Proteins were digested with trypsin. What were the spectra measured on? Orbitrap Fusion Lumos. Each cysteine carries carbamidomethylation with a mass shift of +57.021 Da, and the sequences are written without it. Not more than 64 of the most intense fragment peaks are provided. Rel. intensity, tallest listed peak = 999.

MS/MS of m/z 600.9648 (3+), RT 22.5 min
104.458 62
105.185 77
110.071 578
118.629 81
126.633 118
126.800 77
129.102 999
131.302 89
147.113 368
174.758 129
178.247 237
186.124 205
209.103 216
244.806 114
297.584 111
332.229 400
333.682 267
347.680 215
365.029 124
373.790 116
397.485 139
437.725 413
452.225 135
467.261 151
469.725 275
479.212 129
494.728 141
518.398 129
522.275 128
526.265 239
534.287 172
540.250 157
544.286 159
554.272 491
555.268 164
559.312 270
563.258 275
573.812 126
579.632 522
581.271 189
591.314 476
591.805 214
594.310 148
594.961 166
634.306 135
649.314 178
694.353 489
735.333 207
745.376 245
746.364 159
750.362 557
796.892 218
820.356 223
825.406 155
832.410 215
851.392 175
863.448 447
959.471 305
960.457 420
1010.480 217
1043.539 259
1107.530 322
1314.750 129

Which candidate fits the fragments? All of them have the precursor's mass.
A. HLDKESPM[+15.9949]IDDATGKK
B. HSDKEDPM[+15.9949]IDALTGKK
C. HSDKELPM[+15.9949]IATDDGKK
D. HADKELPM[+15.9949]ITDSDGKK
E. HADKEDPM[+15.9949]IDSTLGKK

Which one? D, HADKELPM[+15.9949]ITDSDGKK. Ion types: b and y; matched: 4 for A, 4 for B, 4 for C, 20 for D and 8 for E.

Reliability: high, 99%
Fragment assignments: Imm-H = 110.071 | y1-H2O = 129.102 | y1 = 147.113 | internal GK = 186.124 | b2 = 209.103 | y3 = 332.229 | b6++ = 347.680 | b4 = 452.225 | b8++ = 469.725 | y10-CH4SO++ = 522.275 | b9++ = 526.265 | y5 = 534.287 | y10++ = 554.272 | b5-H2O = 563.258 | precursor-CH4SO+++ = 579.632 | b5 = 581.271 | precursor-H2O+++ = 594.961 | b11++ = 634.306 | y6 = 649.314 | b6 = 694.353 | b13++ = 735.333 | y7 = 750.362 | y14++ = 796.892 | y15++ = 832.410 | y8 = 863.448 | y9 = 1010.480 | y10-CH4SO = 1043.539 | y10 = 1107.530